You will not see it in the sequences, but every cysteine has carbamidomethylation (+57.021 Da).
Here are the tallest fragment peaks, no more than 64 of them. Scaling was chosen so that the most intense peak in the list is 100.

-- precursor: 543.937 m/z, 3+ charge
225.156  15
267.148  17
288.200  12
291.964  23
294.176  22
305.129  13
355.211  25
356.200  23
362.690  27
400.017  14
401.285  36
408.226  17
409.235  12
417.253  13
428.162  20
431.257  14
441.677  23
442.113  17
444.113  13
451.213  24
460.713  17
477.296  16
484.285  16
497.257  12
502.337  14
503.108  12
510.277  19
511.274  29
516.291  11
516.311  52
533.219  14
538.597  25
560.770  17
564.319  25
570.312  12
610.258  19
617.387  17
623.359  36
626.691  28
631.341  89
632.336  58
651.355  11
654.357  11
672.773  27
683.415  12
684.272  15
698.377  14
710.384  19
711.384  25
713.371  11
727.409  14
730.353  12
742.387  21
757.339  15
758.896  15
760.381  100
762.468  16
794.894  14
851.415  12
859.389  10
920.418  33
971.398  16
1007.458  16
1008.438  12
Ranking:
* SKFFLSCEDDLLR | 0.99
Mods: only the fixed ones
Elemental formula: C72H112N18O23S
Calculated mass: 1628.7868 Da
Intensity explained: 35%
Bond coverage: 8 of 12
Protein: Protein translocase subunit SecA (secA, B8H392)
Position in protein: 596-608
Observed mass: 1628.789 Da
Residues the ladder does not order: S1-F4, L12-R13
Assignments:
ion	m/z
y2	288.200
y3	401.285
FFL internal	408.226
y7^2	460.713
b4	510.277
y4	516.311
y9^2	560.770
b5	623.359
y5	631.341
b6	710.384
y6-H2O	742.387
y6	760.381
y7	920.418
y8	1007.458

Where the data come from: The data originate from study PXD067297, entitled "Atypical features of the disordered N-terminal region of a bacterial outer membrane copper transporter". Taxon: Caulobacter vibrioides NA1000. The proteins had been digested by trypsin. Spectra from timsTOF Pro.